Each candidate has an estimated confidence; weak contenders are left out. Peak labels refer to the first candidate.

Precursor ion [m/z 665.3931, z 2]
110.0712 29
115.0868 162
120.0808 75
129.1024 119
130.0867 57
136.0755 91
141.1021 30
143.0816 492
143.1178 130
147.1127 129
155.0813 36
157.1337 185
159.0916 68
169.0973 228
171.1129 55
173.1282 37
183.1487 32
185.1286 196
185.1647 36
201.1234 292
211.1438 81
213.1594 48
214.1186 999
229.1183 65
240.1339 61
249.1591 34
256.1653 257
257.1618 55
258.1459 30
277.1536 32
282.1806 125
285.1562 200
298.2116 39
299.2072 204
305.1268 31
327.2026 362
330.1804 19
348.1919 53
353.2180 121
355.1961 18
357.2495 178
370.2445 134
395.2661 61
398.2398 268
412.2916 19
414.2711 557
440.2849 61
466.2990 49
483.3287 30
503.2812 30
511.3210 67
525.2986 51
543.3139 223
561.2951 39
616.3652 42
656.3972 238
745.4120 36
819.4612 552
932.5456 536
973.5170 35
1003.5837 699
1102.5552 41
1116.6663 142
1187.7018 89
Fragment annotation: 115.0868 a_2, 129.1024 y_1-18, 130.0867 y_1-17, 136.0755 imm Y, 143.0816 b_2, 147.1127 y_1, 155.0813 int(GP), 157.1337 int(AL-28), 183.1487 int(PL-28), 185.1286 int(AL), 211.1438 int(PL), 214.1186 b_3, 249.1591 int(LY-28), 256.1653 int(AAL), 277.1536 int(LY), 298.2116 int(LAL), 299.2072 a_4, 327.2026 b_4, 348.1919 int(ALY), 357.2495 y_3, 370.2445 a_5, 398.2398 b_5, 414.2711 y_4, 483.3287 a_6, 511.3210 b_6, 525.2986 y_5-18, 543.3139 y_5, 656.3972 y_6, 819.4612 y_7, 932.5456 y_8, 1003.5837 y_9, 1116.6663 y_10, 1187.7018 y_11
Peptide call: AAALALYLEGPLK
Confidence in the match: secure, 99%
Modifications: none
Formula: C63H104N14O17
Calculated mass: 1328.7704 Da
Cleavages seen: 10 of 12

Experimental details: Organism of origin: Psylliodes chrysocephalus. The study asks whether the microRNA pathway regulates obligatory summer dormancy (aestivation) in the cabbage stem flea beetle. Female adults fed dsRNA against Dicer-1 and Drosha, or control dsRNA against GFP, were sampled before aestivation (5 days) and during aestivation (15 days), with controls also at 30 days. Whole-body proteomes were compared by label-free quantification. Cleaved with trypsin. Instrument: Q Exactive, HCD.